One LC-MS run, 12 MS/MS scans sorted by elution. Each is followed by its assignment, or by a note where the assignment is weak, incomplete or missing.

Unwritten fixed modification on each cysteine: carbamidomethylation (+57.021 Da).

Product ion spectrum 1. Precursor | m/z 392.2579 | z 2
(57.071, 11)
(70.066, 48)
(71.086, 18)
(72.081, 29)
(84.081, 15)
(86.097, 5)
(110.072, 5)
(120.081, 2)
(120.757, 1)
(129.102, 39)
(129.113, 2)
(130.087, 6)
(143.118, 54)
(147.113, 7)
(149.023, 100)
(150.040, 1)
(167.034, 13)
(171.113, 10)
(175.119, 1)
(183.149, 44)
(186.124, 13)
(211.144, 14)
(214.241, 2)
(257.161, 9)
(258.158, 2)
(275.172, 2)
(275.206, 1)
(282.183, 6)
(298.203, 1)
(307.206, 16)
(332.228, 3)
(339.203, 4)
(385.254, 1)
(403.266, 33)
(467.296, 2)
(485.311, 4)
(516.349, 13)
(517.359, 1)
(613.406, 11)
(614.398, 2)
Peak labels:
147.113  y1 +K
275.206  y2 +K
332.228  y3 +G
403.266  y4 +A
516.349  y5 +I
613.406  y6 +P
307.206  y6^2+
171.113  b2 +AV
129.102  y1-18
130.087  y1-17
385.254  y4-18
143.118  a2
183.149  int(PI-28)
186.124  int(GK)
211.144  int(PI)
257.161  int(AGK)
282.183  int(PIA)
339.203  int(PIAG)
467.296  int(PIAGK)
70.066  P immonium
72.081  V immonium
84.081  K-17 immonium
86.097  L/I immonium
Possible sequences:
- AVPIAGKK (highly likely, 95%)

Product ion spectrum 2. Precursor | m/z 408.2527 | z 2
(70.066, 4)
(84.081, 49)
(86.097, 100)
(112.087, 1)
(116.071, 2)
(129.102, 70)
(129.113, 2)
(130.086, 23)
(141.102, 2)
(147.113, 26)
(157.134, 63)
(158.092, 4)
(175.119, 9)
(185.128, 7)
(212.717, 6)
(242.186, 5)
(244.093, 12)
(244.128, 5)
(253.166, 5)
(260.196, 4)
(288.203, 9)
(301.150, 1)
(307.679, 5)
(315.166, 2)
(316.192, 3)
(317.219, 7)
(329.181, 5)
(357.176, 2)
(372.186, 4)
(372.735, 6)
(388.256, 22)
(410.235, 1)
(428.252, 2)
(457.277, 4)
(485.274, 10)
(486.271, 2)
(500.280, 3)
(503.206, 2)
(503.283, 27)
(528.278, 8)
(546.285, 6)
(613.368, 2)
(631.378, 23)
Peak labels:
147.113  y1 +K
260.196  y2 +L
317.219  y3 +G
388.256  y4 +A
503.283  y5 +D
631.378  y6 +K
316.192  y6^2+
372.735  y7^2+ +L
185.128  b2 +AL
428.252  b4 +KD
129.102  y1-18
130.086  y1-17
242.186  y2-18
485.274  y5-18
613.368  y6-18
307.679  y6-17^2+
157.134  a2
244.093  int(DAG)
244.128  int(KD)
315.166  int(KDA)
357.176  int(DAGL)
372.186  int(KDAG)
84.081  K-17 immonium
86.097  L/I immonium
Possible sequences:
- ALKDAGLK (almost certain, 99%)

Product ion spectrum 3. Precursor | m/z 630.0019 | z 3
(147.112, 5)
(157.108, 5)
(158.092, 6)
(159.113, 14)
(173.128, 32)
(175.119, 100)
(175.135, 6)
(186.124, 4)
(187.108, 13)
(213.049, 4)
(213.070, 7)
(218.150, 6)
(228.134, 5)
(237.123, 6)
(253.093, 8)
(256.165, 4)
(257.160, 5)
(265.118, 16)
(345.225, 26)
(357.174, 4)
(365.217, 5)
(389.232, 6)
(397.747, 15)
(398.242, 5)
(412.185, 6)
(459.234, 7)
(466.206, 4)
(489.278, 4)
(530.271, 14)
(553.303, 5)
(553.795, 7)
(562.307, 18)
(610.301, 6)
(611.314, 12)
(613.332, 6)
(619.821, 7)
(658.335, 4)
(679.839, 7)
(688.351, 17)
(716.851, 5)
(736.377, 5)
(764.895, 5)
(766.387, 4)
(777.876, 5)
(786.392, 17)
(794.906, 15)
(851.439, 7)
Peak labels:
175.119  y1 +R
397.747  y6^2+
562.307  y9^2+ +EAE
619.821  y10^2+ +D
688.351  y11^2+ +H
794.906  y14^2+ +GGV
530.271  y14^3+
187.108  b2 +VS
157.108  y1-18
158.092  y1-17
389.232  y6-17^2+
489.278  y8-17^2+
553.303  y9-18^2+
553.795  y9-17^2+
611.314  y10-17^2+
679.839  y11-17^2+
786.392  y14-17^2+
159.113  a2
228.134  int(LGG)
253.093  int(HD)
Possible sequences:
- VSLGGVHDEAEIRGHRR (almost certain, 99%)

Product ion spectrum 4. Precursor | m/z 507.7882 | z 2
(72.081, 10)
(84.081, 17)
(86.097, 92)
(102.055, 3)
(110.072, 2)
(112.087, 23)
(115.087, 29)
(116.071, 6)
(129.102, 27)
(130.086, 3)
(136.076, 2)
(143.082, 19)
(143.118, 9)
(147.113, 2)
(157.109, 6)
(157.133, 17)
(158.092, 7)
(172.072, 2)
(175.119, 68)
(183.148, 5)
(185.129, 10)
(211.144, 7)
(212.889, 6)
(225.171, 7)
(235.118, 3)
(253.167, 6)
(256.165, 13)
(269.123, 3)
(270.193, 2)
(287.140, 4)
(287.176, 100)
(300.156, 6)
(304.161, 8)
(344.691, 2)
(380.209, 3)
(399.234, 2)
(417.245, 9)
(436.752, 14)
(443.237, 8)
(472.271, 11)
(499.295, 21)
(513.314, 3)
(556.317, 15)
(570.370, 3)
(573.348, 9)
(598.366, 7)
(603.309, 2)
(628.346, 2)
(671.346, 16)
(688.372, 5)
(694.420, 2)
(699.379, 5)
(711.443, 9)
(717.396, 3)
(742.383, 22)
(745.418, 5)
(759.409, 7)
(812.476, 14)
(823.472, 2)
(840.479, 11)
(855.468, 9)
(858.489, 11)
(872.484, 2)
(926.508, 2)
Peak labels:
175.119  y1 +R
304.161  y2 +E
573.348  y4 +IR
287.176  y4^2+
688.372  y5 +D
344.691  y5^2+
759.409  y6 +A
380.209  y6^2+
436.752  y7^2+ +L
472.271  y8^2+ +A
143.082  b2 +AA
256.165  b3 +L
157.109  y1-18
158.092  y1-17
443.237  y3-17
556.317  y4-17
671.346  y5-17
742.383  y6-17
855.468  y7-17
926.508  y8-17
115.087  a2
157.133  int(AL-28)
185.129  int(AL)
270.193  int(IR)
300.156  int(LAD)
399.234  int(IRE)
86.097  L/I immonium
102.055  E immonium
112.087  R-17 immonium
Possible sequences:
- AALADIRER (almost certain, 98%)

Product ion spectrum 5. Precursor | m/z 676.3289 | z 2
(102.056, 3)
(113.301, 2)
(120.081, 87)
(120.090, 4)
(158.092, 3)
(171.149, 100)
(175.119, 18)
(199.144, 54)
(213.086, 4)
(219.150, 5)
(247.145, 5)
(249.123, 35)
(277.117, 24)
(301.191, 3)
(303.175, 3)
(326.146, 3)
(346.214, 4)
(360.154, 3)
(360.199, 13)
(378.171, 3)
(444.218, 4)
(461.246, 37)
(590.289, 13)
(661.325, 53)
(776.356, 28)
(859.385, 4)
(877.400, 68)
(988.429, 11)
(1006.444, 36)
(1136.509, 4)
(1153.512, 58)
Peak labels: none made
Possible sequences: unassigned

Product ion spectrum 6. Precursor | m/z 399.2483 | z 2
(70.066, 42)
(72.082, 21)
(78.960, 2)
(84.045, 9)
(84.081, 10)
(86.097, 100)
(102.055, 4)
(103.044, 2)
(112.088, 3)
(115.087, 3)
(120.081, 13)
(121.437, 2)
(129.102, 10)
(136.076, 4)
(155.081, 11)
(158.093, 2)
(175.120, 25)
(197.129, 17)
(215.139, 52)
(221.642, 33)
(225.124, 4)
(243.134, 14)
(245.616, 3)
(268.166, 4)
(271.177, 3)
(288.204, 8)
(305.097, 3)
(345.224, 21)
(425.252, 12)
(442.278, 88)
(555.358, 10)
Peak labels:
175.120  y1 +R
288.204  y2 +L
345.224  y3 +G
442.278  y4 +P
221.642  y4^2+
555.358  y5 +L
243.134  b2 +EL
158.093  y1-17
271.177  y2-17
425.252  y4-17
225.124  b2-18
102.055  a1
215.139  a2
155.081  int(PG)
268.166  int(LPG)
70.066  P immonium
84.045  E-18 immonium
86.097  L/I immonium
112.088  R-17 immonium
Possible sequences:
- ELLPGLR (highly likely, 90%)

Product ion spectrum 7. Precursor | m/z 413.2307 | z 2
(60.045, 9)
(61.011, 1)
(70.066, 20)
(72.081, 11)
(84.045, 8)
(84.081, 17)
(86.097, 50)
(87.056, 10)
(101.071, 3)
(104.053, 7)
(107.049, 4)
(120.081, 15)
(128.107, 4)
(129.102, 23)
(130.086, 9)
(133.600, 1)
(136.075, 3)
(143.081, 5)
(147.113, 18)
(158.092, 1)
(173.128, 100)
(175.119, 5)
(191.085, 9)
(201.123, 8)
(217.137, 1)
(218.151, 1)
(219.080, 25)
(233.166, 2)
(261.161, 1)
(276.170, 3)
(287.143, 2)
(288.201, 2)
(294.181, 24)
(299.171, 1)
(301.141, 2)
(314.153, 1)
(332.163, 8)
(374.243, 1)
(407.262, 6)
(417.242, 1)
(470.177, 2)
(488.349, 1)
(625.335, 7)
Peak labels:
147.113  y1 +K
294.181  y2 +F
407.262  y3 +I
625.335  y5 +SM
201.123  b2 +SL
129.102  y1-18
130.086  y1-17
276.170  y2-18
60.045  a1
173.128  a2
191.085  int(SM-28)
219.080  int(SM)
233.166  int(IF-28)
261.161  int(IF)
314.153  int(LSM-18)
332.163  int(LSM)
84.081  K-17 immonium
86.097  L/I immonium
104.053  M immonium
120.081  F immonium
Possible sequences:
- SLSMIFK (about even, 40%)

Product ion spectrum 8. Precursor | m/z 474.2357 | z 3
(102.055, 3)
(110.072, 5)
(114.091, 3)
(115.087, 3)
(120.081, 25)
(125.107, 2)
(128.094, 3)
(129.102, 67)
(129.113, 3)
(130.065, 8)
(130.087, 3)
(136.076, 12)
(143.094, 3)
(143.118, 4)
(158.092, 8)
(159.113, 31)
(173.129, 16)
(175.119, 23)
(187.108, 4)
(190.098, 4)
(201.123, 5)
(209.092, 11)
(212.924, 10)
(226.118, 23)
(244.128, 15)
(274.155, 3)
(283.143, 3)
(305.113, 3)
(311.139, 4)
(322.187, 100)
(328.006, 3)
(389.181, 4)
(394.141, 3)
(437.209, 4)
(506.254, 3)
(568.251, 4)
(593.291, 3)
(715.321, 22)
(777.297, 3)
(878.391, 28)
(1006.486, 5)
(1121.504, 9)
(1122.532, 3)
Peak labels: none made
Possible sequences: none found

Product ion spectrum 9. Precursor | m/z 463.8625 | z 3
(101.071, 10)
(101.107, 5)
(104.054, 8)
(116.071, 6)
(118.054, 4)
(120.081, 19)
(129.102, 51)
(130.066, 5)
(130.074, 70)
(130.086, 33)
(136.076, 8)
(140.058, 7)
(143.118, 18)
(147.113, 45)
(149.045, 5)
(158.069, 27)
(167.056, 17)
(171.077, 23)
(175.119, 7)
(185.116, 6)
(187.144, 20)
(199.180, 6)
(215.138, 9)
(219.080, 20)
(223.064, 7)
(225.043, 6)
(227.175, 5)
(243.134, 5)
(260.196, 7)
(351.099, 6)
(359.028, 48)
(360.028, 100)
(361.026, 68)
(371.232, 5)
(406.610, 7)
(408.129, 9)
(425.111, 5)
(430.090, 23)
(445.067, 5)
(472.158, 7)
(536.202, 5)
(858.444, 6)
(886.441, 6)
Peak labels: none made
Possible sequences: none found

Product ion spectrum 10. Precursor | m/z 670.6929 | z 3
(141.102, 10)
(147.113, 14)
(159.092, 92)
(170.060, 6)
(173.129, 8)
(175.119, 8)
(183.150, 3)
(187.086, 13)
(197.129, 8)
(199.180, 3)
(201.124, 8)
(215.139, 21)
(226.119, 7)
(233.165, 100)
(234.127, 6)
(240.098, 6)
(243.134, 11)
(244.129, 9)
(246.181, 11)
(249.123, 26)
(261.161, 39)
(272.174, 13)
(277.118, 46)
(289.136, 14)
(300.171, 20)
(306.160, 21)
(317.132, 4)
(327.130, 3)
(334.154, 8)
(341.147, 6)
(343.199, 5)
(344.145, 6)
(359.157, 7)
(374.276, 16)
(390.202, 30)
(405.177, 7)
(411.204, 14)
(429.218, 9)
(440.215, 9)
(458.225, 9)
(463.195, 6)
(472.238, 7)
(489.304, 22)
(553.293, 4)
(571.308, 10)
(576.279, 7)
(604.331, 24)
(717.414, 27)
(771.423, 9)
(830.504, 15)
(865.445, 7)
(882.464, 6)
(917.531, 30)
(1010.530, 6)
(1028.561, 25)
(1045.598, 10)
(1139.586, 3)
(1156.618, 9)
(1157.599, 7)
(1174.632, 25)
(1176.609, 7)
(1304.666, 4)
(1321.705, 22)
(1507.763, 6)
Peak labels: none made
Possible sequences: no confident match

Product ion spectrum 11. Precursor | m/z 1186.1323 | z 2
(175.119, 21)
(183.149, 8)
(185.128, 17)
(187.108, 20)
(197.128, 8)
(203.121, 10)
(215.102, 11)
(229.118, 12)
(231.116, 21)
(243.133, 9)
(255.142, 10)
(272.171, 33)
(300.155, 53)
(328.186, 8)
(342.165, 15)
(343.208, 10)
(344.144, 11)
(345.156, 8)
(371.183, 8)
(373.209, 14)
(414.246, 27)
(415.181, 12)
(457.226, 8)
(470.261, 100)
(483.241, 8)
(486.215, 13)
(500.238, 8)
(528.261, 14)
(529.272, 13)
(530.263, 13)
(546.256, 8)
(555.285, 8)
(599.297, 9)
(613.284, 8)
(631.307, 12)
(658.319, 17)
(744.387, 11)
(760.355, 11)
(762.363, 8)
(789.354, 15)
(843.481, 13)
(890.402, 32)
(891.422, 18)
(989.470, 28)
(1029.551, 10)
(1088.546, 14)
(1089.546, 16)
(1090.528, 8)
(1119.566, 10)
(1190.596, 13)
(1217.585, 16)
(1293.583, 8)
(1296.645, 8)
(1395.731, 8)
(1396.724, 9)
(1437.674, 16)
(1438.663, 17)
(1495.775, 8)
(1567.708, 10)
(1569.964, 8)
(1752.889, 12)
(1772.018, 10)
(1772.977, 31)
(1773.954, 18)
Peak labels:
373.209  y3 +PEK
470.261  y4 +P
1029.551  y9
1772.977  y16
185.128  b2 +AL
300.155  b3 +D
528.261  b5 +VE
599.297  b6 +A
328.186  int(LDV)
344.144  int(DVE)
415.181  int(DVEA)
457.226  int(LDVE)
631.307  int(PVSAFE)
Possible sequences:
- ALDVEAPVSAFEIFLDALPPEK (more likely than not, 70%)

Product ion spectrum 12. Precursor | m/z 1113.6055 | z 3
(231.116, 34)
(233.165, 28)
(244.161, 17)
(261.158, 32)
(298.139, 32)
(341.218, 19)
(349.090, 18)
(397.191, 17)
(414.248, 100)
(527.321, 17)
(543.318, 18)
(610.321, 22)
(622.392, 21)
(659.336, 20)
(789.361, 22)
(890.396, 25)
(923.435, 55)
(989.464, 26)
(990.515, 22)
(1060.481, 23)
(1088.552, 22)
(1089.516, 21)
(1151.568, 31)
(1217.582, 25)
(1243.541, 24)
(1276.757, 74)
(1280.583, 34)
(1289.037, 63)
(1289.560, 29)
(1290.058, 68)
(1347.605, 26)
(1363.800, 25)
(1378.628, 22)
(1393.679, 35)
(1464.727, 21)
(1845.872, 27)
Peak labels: none made
Possible sequences: none found

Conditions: The origin of the sample is Hyphomicrobium sp. MC8b. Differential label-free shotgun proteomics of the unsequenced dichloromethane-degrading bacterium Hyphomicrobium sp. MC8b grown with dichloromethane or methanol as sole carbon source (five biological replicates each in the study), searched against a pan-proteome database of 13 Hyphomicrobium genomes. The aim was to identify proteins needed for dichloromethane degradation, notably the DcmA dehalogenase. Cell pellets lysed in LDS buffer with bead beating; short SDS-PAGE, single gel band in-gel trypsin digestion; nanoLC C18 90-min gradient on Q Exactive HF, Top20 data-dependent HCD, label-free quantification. Sample details: strain: MC8b; material: cells; medium: mineral minimal medium; time: exponential phase; genome: PRJEB40967. Digest: trypsin. The mass spectrometer was Q Exactive HF.